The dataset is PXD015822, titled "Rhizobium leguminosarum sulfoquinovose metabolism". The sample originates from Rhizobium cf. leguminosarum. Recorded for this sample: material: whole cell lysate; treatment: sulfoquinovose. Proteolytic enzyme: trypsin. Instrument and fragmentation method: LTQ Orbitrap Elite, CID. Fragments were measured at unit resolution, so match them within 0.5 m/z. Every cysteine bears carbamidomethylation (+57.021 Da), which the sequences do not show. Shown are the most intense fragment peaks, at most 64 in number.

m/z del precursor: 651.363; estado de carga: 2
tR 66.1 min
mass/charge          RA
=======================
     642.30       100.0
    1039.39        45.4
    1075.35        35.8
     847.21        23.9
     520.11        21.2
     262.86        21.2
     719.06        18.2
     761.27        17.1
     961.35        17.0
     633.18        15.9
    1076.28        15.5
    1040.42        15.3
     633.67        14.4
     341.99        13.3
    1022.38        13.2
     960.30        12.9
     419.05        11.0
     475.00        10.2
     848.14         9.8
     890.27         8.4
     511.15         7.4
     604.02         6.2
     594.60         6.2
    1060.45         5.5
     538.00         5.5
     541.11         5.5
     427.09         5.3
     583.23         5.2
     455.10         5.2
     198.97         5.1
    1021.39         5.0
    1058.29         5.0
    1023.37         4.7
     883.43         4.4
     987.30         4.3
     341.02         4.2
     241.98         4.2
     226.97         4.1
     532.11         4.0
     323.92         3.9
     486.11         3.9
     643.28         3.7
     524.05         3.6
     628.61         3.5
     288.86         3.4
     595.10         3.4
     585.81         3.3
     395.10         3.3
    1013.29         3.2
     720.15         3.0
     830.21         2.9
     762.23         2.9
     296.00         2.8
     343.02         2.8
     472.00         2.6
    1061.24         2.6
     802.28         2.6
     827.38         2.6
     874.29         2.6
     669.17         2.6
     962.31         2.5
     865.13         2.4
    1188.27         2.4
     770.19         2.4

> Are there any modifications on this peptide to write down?
No, there is none to report.

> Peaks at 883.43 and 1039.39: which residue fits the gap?
Taking the difference yields 155.96, in agreement with arginine (R), residue mass 156.10.

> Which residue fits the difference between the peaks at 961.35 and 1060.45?
The interval measures 99.10 and matches valine (V), residue mass 99.07.

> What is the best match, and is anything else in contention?
1. QLVAEGATLRPF, probability 99%

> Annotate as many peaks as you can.
| m/z | ion |
|---|---|
| 241.98 | b2 |
| 262.86 | y2 |
| 323.92 | b3-NH3 |
| 341.02 | b3 |
| 395.10 | b4-NH3 |
| 419.05 | y3 |
| 520.11 | b10^2 |
| 524.05 | b5-NH3 |
| 532.11 | y4 |
| 541.11 | b5 |
| 633.18 | y5 |
| 642.30 | prec-H2O^2 |
| 669.17 | b7 |
| 761.27 | y7 |
| 762.23 | y7 M+1 |
| 770.19 | b8 |
| 883.43 | b9 |
| 890.27 | y8 |
| 961.35 | y9 |
| 962.31 | y9 M+1 |
| 1021.39 | b10-H2O |
| 1022.38 | b10-NH3 |
| 1023.37 | b10-NH3 M+1 |
| 1039.39 | b10 |
| 1040.42 | b10 M+1 |
| 1060.45 | y10 |

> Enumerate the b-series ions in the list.
b2, b3, b5, b7, b8, b9 and b10.

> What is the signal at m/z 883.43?
The signal at m/z 883.43 is annotated b9: the first 9 residues (QLVAEGATL), charge 1+.

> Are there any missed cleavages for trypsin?
No.